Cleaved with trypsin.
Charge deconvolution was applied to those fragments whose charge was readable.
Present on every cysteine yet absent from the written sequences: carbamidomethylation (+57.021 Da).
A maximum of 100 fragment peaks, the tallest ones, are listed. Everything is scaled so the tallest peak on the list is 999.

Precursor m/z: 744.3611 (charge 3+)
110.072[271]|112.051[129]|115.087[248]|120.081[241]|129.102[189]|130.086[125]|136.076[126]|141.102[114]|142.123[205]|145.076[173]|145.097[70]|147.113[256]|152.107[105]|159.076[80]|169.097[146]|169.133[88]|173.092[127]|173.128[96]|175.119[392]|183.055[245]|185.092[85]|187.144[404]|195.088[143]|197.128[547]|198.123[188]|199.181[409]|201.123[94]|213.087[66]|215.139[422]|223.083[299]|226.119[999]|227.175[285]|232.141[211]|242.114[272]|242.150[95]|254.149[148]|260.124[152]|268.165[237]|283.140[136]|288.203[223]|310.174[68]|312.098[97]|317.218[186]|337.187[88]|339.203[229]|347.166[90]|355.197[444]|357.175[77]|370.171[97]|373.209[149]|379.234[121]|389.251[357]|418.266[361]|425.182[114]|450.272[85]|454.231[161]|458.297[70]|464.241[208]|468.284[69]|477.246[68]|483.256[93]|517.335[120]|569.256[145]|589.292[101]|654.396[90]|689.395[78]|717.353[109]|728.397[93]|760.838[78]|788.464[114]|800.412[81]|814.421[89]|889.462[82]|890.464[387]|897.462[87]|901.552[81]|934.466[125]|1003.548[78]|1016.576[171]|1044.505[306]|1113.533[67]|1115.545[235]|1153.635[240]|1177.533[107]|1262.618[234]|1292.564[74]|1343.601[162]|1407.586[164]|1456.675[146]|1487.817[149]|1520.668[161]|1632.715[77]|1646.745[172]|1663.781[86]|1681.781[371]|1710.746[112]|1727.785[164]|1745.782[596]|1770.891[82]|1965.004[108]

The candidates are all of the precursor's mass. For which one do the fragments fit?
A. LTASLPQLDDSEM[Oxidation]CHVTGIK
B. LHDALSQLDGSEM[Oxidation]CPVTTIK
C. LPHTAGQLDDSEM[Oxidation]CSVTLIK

Candidate A.

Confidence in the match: very high
Fragment matches:
- 110.072: imm(H)
- 129.102: y1-H2O
- 130.086: y1-NH3
- 147.113: y1
- 187.144: a2
- 197.128: b2-H2O
- 201.123: y4-NH3²⁺
- 215.139: b2
- 242.114: internal TAS-H2O
- 260.124: internal TAS
- 268.165: b3-H2O
- 317.218: y3
- 339.203: internal LPQ
- 355.197: b4-H2O
- 357.175: internal QLD
- 373.209: b4
- 418.266: y4
- 454.231: internal PQLD
- 468.284: b5-H2O
- 517.335: y5
- 569.256: internal PQLDD
- 654.396: y6
- 760.838: y13²⁺
- 814.421: y7
- 897.462: y8-CH4SO
- 1113.533: y10-CH4SO
- 1177.533: y10
- 1292.564: y11
- 1407.586: y12
- 1456.675: y13-CH4SO
- 1520.668: y13
- 1681.781: y15-CH4SO
- 1727.785: y15-H2O
- 1745.782: y15